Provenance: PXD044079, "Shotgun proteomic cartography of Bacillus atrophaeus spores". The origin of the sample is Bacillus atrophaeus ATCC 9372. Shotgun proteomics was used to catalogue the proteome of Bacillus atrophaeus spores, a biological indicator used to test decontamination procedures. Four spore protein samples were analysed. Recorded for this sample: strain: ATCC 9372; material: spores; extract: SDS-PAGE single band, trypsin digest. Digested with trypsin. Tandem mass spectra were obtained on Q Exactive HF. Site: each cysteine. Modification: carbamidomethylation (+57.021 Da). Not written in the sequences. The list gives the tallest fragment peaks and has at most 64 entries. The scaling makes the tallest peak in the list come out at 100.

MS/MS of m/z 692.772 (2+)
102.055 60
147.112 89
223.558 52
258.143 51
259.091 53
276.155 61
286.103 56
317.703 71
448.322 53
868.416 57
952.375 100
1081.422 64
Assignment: SSEECCEQVEK
Reliability: high
Modifications: only the fixed ones; Cleavages seen: 4 of 10; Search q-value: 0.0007; Protein match: D-alanine--D-alanine ligase (ddl, A0ABM5M4P5); Location: 164-174; Order taken from the database: S1-E3, C5-V9
Explained peaks: 147.11 is y1; 276.16 is y2; 952.38 is y7; 1081.42 is y8; 258.14 is y2-H2O; 286.10 is b3-H2O; 259.09 is int EE; 102.06 is E immonium